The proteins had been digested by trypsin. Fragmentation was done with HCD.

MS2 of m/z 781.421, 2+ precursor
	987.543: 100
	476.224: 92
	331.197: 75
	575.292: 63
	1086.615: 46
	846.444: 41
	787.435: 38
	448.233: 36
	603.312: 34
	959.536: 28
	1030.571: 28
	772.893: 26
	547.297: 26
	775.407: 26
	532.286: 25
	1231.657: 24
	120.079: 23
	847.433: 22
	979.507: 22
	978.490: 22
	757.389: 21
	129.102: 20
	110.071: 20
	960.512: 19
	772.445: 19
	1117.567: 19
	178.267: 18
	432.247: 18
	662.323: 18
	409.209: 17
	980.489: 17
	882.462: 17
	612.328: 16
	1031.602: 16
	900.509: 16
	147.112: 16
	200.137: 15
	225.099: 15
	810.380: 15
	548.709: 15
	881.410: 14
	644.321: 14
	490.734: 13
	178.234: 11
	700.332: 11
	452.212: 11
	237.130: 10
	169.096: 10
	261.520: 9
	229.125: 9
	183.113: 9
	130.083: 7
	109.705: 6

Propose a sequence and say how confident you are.
(-17.03)-QNLHVSIAIASNPSK (99%)

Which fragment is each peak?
[(987.543, "y10"), (476.224, "b4"), (331.197, "y3"), (575.292, "b5"), (1086.615, "y11"), (846.444, "b8"), (787.435, "y8"), (603.312, "y6"), (959.536, "b9"), (1030.571, "b10"), (547.297, "a5"), (775.407, "b7"), (757.389, "b7-H2O"), (129.102, "y1-H2O"), (110.071, "H immonium"), (662.323, "b6"), (900.509, "y9"), (147.112, "y1"), (644.321, "b6-H2O")]

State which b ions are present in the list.
b4, b5, b6, b7, b8, b9 and b10.

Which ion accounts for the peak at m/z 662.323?
At m/z 662.323 the ion is b6, which denotes the first 6 residues (QNLHVS), charge 1+.

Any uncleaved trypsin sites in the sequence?
None present.